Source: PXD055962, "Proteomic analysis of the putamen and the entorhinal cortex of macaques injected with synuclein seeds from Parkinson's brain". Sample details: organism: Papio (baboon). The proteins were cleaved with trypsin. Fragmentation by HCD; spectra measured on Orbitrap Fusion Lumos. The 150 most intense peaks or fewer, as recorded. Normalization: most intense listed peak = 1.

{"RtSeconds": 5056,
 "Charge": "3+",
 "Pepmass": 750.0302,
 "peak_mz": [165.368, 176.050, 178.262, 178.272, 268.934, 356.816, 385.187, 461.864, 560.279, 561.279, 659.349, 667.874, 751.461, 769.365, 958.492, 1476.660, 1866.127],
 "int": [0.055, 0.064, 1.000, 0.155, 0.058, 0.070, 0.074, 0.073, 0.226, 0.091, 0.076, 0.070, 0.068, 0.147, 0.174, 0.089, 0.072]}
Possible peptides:
#1 HDFLGQAFC[Carbamidomethyl]TLGEIVGSPGSR - 90%
Modified residues: carbamidomethylation on C9 | Chemical formula: C98H150N28O31S | Precursor error: -2.4 ppm | Matched intensity: 34% | Cleavages seen: 5 of 20 | From protein: Copine-5 (CPNE5, A0A096NHT0)
Peaks accounted for: 560.279 is y6; 958.492 is y10; 769.365 is b7; 561.279 is y6 13C; 1476.660 is b13; 659.349 is y7; 385.187 is b7²⁺